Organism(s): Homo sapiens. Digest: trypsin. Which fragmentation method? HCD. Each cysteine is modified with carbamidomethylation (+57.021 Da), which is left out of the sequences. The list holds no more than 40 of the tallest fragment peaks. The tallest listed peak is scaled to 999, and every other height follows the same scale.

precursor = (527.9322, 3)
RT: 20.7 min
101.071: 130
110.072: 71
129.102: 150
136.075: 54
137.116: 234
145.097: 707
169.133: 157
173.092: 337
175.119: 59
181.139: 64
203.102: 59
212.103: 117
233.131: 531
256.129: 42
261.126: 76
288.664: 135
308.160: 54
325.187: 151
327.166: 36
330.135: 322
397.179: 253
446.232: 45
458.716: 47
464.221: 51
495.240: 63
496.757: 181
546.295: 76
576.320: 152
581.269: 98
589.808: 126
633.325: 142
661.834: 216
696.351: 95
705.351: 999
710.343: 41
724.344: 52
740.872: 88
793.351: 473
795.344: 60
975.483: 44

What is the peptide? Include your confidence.
1. TASGSSVTSLDGTRSR 99%

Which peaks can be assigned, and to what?
705.351 → y14^2
145.097 → a2
173.092 → b2
661.834 → y13^2
496.757 → y9^2
576.320 → y5
633.325 → y12^2
288.664 → y5^2
589.808 → y11^2
696.351 → y14-H2O^2
740.872 → y15^2
546.295 → y10^2
175.119 → y1
446.232 → y8^2
975.483 → y9-NH3